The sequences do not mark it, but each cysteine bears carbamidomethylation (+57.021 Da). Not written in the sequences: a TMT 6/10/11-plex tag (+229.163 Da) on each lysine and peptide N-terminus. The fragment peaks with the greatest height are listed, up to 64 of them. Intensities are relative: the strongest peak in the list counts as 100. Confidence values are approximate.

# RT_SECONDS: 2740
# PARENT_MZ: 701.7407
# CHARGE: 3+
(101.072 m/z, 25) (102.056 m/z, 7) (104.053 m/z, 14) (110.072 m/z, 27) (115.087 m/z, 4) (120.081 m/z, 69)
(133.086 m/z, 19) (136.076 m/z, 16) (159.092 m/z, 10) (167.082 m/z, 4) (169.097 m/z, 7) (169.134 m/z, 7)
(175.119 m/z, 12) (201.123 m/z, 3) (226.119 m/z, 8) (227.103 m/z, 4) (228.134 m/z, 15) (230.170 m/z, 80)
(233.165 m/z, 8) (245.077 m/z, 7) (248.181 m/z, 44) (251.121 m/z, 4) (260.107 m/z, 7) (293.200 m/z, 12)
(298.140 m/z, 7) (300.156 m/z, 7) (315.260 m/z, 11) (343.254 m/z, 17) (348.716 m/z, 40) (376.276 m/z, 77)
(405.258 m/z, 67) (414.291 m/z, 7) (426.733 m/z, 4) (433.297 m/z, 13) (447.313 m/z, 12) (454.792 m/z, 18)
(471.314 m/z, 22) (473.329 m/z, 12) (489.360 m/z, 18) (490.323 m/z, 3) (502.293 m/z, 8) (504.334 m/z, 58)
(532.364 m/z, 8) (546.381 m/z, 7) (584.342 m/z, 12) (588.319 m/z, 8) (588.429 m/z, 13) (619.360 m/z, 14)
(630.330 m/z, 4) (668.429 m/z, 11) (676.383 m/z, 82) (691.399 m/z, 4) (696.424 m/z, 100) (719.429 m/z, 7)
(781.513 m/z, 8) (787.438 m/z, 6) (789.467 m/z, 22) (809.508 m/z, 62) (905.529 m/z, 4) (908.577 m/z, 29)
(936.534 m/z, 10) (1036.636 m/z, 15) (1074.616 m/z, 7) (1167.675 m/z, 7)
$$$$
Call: LAGPQLVQMFIGDGAK
Match confidence: secure, 99%
Lower-ranked matches: -
Modified residues: only the fixed ones; Calculated mass: 2102.1964 Da; Mass error: +1.8 ppm; Cleavages seen: 14 of 15; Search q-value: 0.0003; Protein match: 26S proteasome regulatory subunit 6A (PSMC3, P17980); Position in protein: 251-266; Taxon: Homo sapiens; Neutral mass: 2102.200 Da; Residues the ladder does not order: P4-Q5
Fragment annotation: 376.276 = y1+, 447.313 = y2+, 504.334 = y3+, 619.360 = y4+, 676.383 = y5+, 789.467 = y6+, 936.534 = y7+, 343.254 = b1+, 414.291 = b2+, 471.314 = b3+, 696.424 = b5+, 809.508 = b6+, 908.577 = b7+, 1036.636 = b8+, 1167.675 = b9+, 315.260 = a1+, 668.429 = a5+, 781.513 = a6+, 226.119 = int. PQ, 228.134 = int. VQ, 260.107 = int. QM, 101.072 = Imm-Q, 104.053 = Imm-M, 120.081 = Imm-F, 230.170 = tag ion

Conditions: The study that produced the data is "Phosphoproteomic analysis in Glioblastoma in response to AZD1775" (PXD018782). Taxon: Homo sapiens. Urea lysis, DTT/iodoacetamide, trypsin digestion, C18 desalting, TMT6/TMT10 (or TMT5) labelling; phosphotyrosine immunoprecipitation plus Fe-NTA spin column enrichment (supernatant kept); nanoLC on Agilent 1200 with Q Exactive/HF data-dependent acquisition. The sample was digested using trypsin. Fragment ions were generated by HCD.